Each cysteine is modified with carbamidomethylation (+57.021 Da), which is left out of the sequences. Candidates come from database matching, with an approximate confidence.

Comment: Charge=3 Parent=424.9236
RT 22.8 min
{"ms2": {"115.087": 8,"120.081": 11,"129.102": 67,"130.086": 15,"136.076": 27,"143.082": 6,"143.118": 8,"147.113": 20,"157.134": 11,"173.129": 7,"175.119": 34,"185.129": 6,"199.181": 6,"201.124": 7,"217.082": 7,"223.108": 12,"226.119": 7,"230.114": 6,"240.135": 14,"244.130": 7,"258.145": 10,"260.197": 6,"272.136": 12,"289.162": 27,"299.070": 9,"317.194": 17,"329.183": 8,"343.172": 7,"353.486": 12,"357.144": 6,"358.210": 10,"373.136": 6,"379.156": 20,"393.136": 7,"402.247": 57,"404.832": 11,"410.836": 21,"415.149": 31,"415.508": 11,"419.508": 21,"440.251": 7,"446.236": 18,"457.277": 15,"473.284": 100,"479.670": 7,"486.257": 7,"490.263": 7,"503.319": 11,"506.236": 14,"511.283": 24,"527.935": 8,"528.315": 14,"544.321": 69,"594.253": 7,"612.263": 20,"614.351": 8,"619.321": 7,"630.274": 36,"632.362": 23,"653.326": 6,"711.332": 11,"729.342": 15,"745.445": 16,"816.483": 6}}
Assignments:
y1+ 147.11
y2+ 260.20
y4+ 503.32
y5+ 632.36
y6+ 745.45
y7+ 816.48
b3+ 358.21
b4+ 457.28
b5+ 528.32
y1-H2O+ 129.10
y1-NH3+ 130.09
y5-H2O+ 614.35
b4-NH3+ 440.25
b5-NH3+ 511.28
Putative peptide: KTQVALEDKLK
Conf.: confident, 99%
Other possibilities: none found
Modifications: none | Formula: C56H101N15O18 | Calculated mass: 1271.7449 Da | Error: +3.2 ppm | Intensity explained: 23% | Bonds covered: 7 of 10 | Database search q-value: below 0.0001 | Observed mass: 1271.749 Da | Order not fixed by the main ion series: K1-Q3, D8-K9
Likely interfering peptide: EKAEGDVAALNR, charge 3, m/z 424.89; its peaks: y1+ 175.12, b2+ 258.15, y2+ 289.16, b3+ 329.18, y3+ 402.25, y4+ 473.28, y5+ 544.32, b6+ 630.27, b7+ 729.34

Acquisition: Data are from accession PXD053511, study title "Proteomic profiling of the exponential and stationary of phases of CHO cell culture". The sample originates from Cricetulus griseus. Sample details: strain: CHO-K1GS (non-antibody producing); material: cell pellet; medium: CD FortiCHO with 4 mM L-glutamine; treatment: cycloheximide before harvest; dose: 100 µg/ml for 5 min; time: 96 h (exponential phase). The enzyme used for digestion was trypsin. The instrument in this experiment was Orbitrap Eclipse; ions were fragmented by HCD.